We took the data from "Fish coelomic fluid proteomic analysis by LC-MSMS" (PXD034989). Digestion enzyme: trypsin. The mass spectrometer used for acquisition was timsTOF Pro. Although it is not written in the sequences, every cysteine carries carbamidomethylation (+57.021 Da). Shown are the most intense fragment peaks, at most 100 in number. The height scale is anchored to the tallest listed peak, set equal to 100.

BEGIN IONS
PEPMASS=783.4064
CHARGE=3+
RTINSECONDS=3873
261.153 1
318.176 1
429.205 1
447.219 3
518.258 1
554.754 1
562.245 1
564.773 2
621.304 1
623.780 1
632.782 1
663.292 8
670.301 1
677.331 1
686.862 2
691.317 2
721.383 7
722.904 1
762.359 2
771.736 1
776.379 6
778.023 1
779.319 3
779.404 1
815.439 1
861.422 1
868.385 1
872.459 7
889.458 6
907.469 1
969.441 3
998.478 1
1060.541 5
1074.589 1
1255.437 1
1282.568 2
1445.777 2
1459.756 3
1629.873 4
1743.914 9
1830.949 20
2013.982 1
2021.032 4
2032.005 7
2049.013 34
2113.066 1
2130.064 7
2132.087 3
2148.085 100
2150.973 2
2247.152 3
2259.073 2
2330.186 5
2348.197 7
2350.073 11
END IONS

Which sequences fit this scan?
TMVWSNSVRPTSLILTDEGNK
ID confidence: almost certain

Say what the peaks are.
261.153: y2, 318.176: y3, 429.205: y4-H2O, 447.219: y4, 562.245: y5, 621.304: b11-H2O++, 663.292: y6, 776.379: y7, 815.439: y15++, 872.459: y16++, 889.458: y8, 907.469: y17-NH3++, 1629.873: y15, 1743.914: y16, 1830.949: y17, 2013.982: b18-NH3, 2247.152: y20, 2348.197: prec